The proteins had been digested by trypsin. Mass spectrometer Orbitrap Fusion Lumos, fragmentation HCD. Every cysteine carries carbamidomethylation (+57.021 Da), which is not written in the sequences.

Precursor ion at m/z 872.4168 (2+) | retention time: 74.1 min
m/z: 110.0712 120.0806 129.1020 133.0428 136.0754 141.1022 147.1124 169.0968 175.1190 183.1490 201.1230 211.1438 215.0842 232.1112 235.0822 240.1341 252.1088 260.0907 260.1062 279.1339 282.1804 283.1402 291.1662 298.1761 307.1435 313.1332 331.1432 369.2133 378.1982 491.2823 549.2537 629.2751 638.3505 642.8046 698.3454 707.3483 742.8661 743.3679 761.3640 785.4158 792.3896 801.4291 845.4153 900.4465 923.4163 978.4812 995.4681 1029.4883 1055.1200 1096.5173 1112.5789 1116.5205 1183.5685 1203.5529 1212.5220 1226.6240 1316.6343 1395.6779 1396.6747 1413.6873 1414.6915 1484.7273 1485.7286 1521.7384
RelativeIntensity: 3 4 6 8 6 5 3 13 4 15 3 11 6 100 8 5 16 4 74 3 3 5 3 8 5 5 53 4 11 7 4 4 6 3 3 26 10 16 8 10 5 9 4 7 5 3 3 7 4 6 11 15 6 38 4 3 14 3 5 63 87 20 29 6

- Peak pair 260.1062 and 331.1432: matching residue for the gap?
  They sit 71.0370 apart, and that matches alanine (A) (residue mass 71.0371).

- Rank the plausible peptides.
  - CVAPLSSEDFFLSGSK	confident, 99%

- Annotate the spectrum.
  120.08 imm F, 129.10 y1-H2O, 133.04 a1, 141.10 int. AP-CO, 147.11 y1, 169.10 int. AP, 183.15 int. PL-CO, 201.12 int. LS, 211.14 int. PL, 232.11 a2, 260.11 b2, 282.18 int. APL, 291.17 y3, 298.18 int. PLS, 313.13 b3-H2O, 331.14 b3, 369.21 int. APLS, 378.20 y4, 491.28 y5, 629.28 int. PLSSED, 638.35 y6, 698.35 y13-H2O^2, 707.35 y13^2, 742.87 y14^2, 743.37 y14^2 M+1, 785.42 y7, 900.45 y8, 1029.49 y9, 1116.52 y10, 1203.55 y11, 1316.63 y12, 1395.68 y13-H2O, 1396.67 y13-NH3, 1413.69 y13, 1414.69 y13 M+1, 1484.73 y14, 1485.73 y14 M+1

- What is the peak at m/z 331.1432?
  You are looking at b3 at m/z 331.1432, which corresponds to the first 3 residues (CVA), charge 1+.

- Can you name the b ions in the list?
  b2 and b3.

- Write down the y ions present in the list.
  y1, y3, y4, y5, y6, y7, y8, y9, y10, y11, y12, y13 and y14.

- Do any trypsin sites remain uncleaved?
  None present.